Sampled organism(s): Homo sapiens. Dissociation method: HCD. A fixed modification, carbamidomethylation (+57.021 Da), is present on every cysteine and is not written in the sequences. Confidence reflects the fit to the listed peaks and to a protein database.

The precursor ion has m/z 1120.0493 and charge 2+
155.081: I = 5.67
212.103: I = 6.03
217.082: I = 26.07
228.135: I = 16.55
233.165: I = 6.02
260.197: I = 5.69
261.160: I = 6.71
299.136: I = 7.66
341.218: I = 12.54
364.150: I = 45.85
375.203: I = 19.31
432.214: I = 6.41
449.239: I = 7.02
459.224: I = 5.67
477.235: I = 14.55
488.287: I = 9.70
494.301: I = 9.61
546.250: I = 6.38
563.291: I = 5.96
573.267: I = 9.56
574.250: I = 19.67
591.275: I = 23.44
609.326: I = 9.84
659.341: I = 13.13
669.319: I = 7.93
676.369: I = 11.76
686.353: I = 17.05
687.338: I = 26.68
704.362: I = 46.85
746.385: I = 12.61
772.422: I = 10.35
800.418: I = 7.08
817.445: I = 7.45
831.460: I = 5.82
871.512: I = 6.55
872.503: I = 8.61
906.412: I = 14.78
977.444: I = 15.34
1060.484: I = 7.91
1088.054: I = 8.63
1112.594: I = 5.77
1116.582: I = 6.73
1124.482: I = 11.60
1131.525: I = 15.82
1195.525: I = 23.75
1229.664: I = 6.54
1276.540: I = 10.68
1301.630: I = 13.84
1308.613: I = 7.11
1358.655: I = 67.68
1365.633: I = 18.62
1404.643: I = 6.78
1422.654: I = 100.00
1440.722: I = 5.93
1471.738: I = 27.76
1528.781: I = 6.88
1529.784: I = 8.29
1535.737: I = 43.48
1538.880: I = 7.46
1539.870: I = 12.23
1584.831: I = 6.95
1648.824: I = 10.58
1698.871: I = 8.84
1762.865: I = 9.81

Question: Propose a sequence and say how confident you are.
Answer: SEFLNLIGGLAM[Oxidation]ACHDSFLK
Match confidence: 99%

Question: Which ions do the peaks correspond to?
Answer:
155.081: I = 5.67 [?]
212.103: I = 6.03 [?]
217.082: I = 26.07 [b2]
228.135: I = 16.55 [LN internal]
233.165: I = 6.02 [FL-CO internal]
260.197: I = 5.69 [y2]
261.160: I = 6.71 [FL internal]
299.136: I = 7.66 [?]
341.218: I = 12.54 [LNL internal]
364.150: I = 45.85 [b3]
375.203: I = 19.31 [FLN internal]
432.214: I = 6.41 [?]
449.239: I = 7.02 [a4]
459.224: I = 5.67 [b4-H2O]
477.235: I = 14.55 [b4]
488.287: I = 9.70 [FLNL internal]
494.301: I = 9.61 [y4]
546.250: I = 6.38 [?]
563.291: I = 5.96 [?]
573.267: I = 9.56 [b5-H2O]
574.250: I = 19.67 [b5-NH3]
591.275: I = 23.44 [b5]
609.326: I = 9.84 [y5]
659.341: I = 13.13 [?]
669.319: I = 7.93 [?]
676.369: I = 11.76 [a6]
686.353: I = 17.05 [b6-H2O]
687.338: I = 26.68 [b6-NH3]
704.362: I = 46.85 [b6]
746.385: I = 12.61 [y6]
772.422: I = 10.35 [?]
800.418: I = 7.08 [b7-NH3]
817.445: I = 7.45 [b7]
831.460: I = 5.82 [?]
871.512: I = 6.55 [?]
872.503: I = 8.61 [?]
906.412: I = 14.78 [y7]
977.444: I = 15.34 [y8]
1060.484: I = 7.91 [y9-CH4SO]
1088.054: I = 8.63 [precursor-CH4SO^2]
1112.594: I = 5.77 [?]
1116.582: I = 6.73 [?]
1124.482: I = 11.60 [y9]
1131.525: I = 15.82 [y10-CH4SO]
1195.525: I = 23.75 [y10]
1229.664: I = 6.54 [?]
1276.540: I = 10.68 [?]
1301.630: I = 13.84 [y12-CH4SO]
1308.613: I = 7.11 [y11]
1358.655: I = 67.68 [y13-CH4SO]
1365.633: I = 18.62 [y12]
1404.643: I = 6.78 [y13-H2O]
1422.654: I = 100.00 [y13]
1440.722: I = 5.93 [?]
1471.738: I = 27.76 [y14-CH4SO]
1528.781: I = 6.88 [?]
1529.784: I = 8.29 [?]
1535.737: I = 43.48 [y14]
1538.880: I = 7.46 [?]
1539.870: I = 12.23 [?]
1584.831: I = 6.95 [y15-CH4SO]
1648.824: I = 10.58 [y15]
1698.871: I = 8.84 [y16-CH4SO]
1762.865: I = 9.81 [y16]